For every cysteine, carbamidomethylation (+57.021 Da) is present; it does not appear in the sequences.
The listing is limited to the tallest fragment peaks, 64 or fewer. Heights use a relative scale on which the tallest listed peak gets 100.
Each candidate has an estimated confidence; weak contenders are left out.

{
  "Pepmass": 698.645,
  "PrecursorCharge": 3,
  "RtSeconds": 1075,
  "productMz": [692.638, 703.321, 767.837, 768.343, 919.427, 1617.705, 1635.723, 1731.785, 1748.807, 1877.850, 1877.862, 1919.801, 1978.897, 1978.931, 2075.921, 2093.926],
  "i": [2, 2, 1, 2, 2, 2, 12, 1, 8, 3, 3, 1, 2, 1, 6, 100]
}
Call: DTEITENKEDTENREDR
Match probability: 0.99
Backbone bonds with an ion: 8 of 16
Protein: TonB C-terminal domain-containing protein (D1632_05795, A0A3M7L9B7)
Residues: 170-186
Species: Chryseobacterium nematophagum
Precursor neutral mass: 2092.913 Da
Assigned peaks: 919.427 -> y7, 703.321 -> y11²⁺, 767.837 -> y12²⁺, 1635.723 -> y13, 1748.807 -> y14, 1877.850 -> y15, 1978.897 -> y16, 1919.801 -> b16, 1617.705 -> y13-H2O, 1731.785 -> y14-NH3, 692.638 -> prec-H2O³⁺, 2093.926 -> prec, 768.343 -> y12²⁺ M+1

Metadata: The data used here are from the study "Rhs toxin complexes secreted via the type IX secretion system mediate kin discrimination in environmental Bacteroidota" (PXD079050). Derived from Chryseobacterium nematophagum. Overnight culture supernatants were filtered and proteins precipitated with TCA, then digested with trypsin by FASP. Peptides were run by nanoLC on a C18 Aurora column coupled to a timsTOF HT in DDA-PASEF mode. Recorded for this sample: material: culture supernatant (secreted proteins); genotype: wild type; time: overnight culture; extract: TCA precipitation. Digestion of the proteins employed trypsin. Measured on timsTOF HT.